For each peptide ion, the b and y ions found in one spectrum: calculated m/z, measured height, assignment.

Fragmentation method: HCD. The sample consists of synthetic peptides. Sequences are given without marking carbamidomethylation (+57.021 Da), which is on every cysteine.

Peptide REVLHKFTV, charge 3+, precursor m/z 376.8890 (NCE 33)
110.071	85	immonium H
118.086	40	y1
219.134	10	y2
286.151	64	b2
316.182	5	y5^2
318.185	19	b5^2
382.232	85	b6^2
385.219	100	b3
455.767	51	b7^2
494.297	9	y4
498.303	88	b4
506.290	9	b8^2
631.356	7	y5
635.362	80	b5
763.457	11	b6

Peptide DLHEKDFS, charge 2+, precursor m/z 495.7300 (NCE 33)
106.050	15	y1
229.118	7	b2
253.118	13	y2
312.161	3	b5^2
366.177	35	b3
369.674	12	b6^2
381.674	100	y6^2
438.217	20	y7^2
443.209	24	b7^2
496.240	38	y4
623.315	10	b5
625.283	22	y5
738.342	27	b6
762.342	30	y6
885.410	3	b7

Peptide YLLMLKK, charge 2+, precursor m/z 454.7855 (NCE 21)
147.113	8	y1
275.208	3	y2
277.155	47	b2
316.712	4	y5^2
373.254	4	y6^2
388.292	6	y3
390.239	8	b3
519.332	21	y4
521.279	3	b4
632.416	100	y5
634.363	3	b5
745.500	15	y6
762.458	1	b6

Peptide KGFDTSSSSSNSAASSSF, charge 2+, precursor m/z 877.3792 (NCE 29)
166.086	42	y1
253.118	100	y2
333.192	5	b3
340.150	25	y3
427.182	26	y4
448.219	11	b4
498.219	25	y5
549.267	12	b5
549.739	11	b11^2
569.257	12	y6
593.255	70	b12^2
628.773	45	b13^2
636.299	15	b6
656.289	7	y7
664.292	58	b14^2
707.808	25	b15^2
723.331	17	b7
751.324	4	b16^2
810.363	24	b8
897.395	24	b9
984.427	23	b10
1098.470	21	b11
1185.502	23	b12
1256.539	39	b13
1327.576	55	b14
1414.608	14	b15

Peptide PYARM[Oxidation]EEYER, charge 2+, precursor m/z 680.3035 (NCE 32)
175.119	100	y1
261.123	25	b2
304.162	6	y2
332.160	7	b3
447.195	8	b7^2
467.225	44	y3
488.262	18	b4
514.727	5	y7^2
528.726	5	b8^2
550.245	4	y8^2
593.248	8	b9^2
596.267	30	y4
631.777	6	y9^2
635.297	41	b5
725.310	13	y5
764.340	8	b6
872.345	8	y6
893.382	16	b7
1056.446	5	b8
1185.488	22	b9

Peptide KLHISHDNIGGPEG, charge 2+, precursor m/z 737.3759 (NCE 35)
205.082	5	y2
242.186	9	b2
302.135	100	y3
359.156	25	y4
379.245	15	b3
416.178	12	y5
416.227	7	b7^2
473.249	37	b8^2
492.329	19	b4
529.262	4	y6
529.791	4	b9^2
558.301	9	b10^2
579.361	6	b5
586.812	19	b11^2
635.339	4	b12^2
643.305	3	y7
699.860	7	b13^2
716.420	6	b6
758.332	1	y8
831.447	12	b7
895.390	3	y9
945.490	22	b8
982.422	9	y10
1058.574	23	b9
1095.506	3	y11
1115.596	21	b10
1172.617	30	b11
1232.565	2	y12